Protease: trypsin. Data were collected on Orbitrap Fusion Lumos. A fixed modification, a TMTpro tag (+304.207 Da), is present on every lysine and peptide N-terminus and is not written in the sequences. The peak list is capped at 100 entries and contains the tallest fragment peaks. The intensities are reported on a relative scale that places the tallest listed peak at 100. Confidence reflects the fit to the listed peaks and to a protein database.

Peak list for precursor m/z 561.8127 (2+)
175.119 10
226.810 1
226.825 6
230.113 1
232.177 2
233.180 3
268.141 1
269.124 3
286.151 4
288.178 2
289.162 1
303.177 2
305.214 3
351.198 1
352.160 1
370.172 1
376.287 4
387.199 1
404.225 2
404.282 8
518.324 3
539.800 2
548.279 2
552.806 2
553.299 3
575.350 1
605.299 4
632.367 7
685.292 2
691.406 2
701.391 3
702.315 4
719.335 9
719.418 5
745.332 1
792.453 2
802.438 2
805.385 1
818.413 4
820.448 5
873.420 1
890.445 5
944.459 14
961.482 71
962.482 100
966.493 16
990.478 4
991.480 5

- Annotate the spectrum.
  175.12: y1 +R; 303.18: y2 +Q; 404.23: y3 +T; 548.28: y5 +GS; 605.30: y6 +G; 404.28: b1 +V; 518.32: b2 +N; 575.35: b3 +G; 632.37: b4 +G; 820.45: b6 +ST; 286.15: y2-NH3; 387.20: y3-NH3; 702.32: y7-NH3; 701.39: b5-H2O; 802.44: b6-H2O; 376.29: a1; 792.45: a6; 552.81: prec-H2O++; 553.30: prec-NH3++; 305.21: cleaved tag

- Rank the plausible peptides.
  VNGGSTQR
Probability correct: 0.99
Alternative assignments: none found

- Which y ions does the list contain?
  y1, y2, y3, y5 and y6.

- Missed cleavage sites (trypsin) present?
  No, none.